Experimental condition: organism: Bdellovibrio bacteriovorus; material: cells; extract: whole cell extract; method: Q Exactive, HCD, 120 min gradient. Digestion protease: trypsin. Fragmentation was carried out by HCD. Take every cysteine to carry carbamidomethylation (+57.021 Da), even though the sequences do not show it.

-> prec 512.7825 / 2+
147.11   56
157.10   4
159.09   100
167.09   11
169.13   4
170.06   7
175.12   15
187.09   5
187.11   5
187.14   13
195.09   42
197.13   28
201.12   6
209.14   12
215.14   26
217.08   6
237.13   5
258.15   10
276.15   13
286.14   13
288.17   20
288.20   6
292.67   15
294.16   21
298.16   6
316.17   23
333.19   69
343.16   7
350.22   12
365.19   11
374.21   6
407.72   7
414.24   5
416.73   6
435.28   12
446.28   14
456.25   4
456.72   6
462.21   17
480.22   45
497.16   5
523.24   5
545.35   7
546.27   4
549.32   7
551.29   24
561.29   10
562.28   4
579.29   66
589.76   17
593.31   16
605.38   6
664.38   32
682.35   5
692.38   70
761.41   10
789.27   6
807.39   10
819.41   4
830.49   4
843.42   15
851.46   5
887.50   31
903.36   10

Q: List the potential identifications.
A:
- HGVADVLWK: confident, 99%

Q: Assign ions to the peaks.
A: y1 at 147.11 | internal GV at 157.10 | imm W at 159.09 | a2 at 167.09 | b2 at 195.09 | b3-H2O at 276.15 | internal VAD at 286.14 | b3 at 294.16 | y2-NH3 at 316.17 | y2 at 333.19 | internal GVAD at 343.16 | b4 at 365.19 | y3 at 446.28 | b5-H2O at 462.21 | b5 at 480.22 | y4 at 545.35 | a6 at 551.29 | b6 at 579.29 | a7 at 664.38 | b7 at 692.38 | y7 at 830.49 | y8 at 887.50

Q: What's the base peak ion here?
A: The ion imm W accounts for m/z 159.09: the immonium ion of tryptophan.

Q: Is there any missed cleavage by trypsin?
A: No missed cleavages.

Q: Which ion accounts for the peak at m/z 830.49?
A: The peak at m/z 830.49 belongs to y7, i.e. the last 7 residues (VADVLWK), charge 1+.

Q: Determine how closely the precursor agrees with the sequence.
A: Theoretical m/z = 512.7824, thus error = +0.3 ppm.